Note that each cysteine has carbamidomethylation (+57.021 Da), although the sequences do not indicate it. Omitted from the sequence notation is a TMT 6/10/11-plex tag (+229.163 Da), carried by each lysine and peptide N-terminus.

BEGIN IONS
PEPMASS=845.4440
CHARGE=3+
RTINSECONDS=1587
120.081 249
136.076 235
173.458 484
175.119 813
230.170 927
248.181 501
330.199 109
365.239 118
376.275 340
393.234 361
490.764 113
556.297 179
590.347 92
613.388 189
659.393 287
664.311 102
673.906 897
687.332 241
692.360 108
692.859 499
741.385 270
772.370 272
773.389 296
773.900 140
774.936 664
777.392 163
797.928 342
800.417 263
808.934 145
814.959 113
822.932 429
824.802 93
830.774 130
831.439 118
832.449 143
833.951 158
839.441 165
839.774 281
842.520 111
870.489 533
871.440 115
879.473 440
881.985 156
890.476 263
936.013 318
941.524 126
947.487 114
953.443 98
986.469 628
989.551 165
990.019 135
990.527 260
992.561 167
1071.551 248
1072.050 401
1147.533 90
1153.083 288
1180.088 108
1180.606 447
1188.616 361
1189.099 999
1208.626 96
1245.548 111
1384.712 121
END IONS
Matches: {"YYSEVDSDKVIIITCDR": "high"}
Elemental formula: C106[13C]8H182N24[15N]2O36S | Share of listed intensity explained: 56% | Bond coverage: 12 of 16 | Species: Homo sapiens | Order not fixed by the main ion series: S3-E4, S7-D8, T14-D16
Assigned peaks: 175.119 -> y1, 664.311 -> y5, 777.392 -> y6, 890.476 -> y7, 989.551 -> y8, 673.906 -> y9²⁺, 774.936 -> y11²⁺, 832.449 -> y12²⁺, 881.985 -> y13²⁺, 990.019 -> y15²⁺, 1071.551 -> y16²⁺, 393.234 -> b1, 556.297 -> b2, 772.370 -> b4, 871.440 -> b5, 986.469 -> b6, 773.389 -> b9²⁺, 822.932 -> b10²⁺, 879.473 -> b11²⁺, 936.013 -> b12²⁺, 992.561 -> b13²⁺, 1180.606 -> b16²⁺, 365.239 -> a1, 839.441 -> precursor-H2O³⁺, 839.774 -> precursor-NH3³⁺, 659.393 -> int SDKV, 136.076 -> Imm-Y, 230.170 -> intact tag, 990.527 -> y15²⁺ iso1, 1072.050 -> y16²⁺ iso1

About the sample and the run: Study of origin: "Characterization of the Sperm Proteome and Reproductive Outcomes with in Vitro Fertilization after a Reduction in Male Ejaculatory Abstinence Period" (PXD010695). The biological source of the sample is Homo sapiens. Conditions of this sample: material: sperm from semen; clinical group: normal. The protease here was trypsin. Spectra were acquired by HCD fragmentation; the instrument was Orbitrap Fusion.